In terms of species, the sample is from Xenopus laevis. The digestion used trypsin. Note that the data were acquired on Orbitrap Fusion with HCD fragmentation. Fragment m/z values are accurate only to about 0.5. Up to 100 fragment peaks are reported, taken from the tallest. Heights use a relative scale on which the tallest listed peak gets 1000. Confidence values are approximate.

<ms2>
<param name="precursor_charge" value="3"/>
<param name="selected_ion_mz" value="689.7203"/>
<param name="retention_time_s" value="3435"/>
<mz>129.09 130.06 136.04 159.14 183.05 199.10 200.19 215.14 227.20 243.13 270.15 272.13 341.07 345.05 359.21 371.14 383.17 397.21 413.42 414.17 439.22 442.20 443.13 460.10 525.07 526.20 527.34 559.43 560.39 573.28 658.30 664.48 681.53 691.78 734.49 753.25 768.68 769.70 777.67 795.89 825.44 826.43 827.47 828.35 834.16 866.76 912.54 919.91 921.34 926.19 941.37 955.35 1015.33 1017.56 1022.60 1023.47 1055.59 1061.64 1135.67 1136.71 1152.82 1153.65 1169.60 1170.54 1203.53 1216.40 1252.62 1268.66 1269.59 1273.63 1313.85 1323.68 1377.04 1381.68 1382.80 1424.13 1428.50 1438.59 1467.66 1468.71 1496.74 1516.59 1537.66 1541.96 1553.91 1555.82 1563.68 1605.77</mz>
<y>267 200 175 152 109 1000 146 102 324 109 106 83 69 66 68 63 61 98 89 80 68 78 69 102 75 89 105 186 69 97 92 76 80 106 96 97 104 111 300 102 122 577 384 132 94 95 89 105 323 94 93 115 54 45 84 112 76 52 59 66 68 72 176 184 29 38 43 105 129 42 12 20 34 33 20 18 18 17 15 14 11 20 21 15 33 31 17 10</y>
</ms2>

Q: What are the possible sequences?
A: LITSVGDIVNNDPAVGNKLK (99%)

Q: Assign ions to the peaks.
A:
199.10 a2
826.43 y8
827.47 y8+i
227.20 b2
921.34 y18²⁺
777.67 y15²⁺
129.09 y1-H2O
559.43 y5
1169.60 y11
243.13 y2-NH3
691.78 y13²⁺
1268.66 y12
397.21 b4-H2O
941.37 y9
658.30 y6
1055.59 y10
560.39 y5+i
1553.91 y15
1381.68 y13
1382.80 y13+i
1496.74 y14

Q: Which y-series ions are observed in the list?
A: y5, y6, y8, y9, y10, y11, y12, y13, y14, y15 and y18.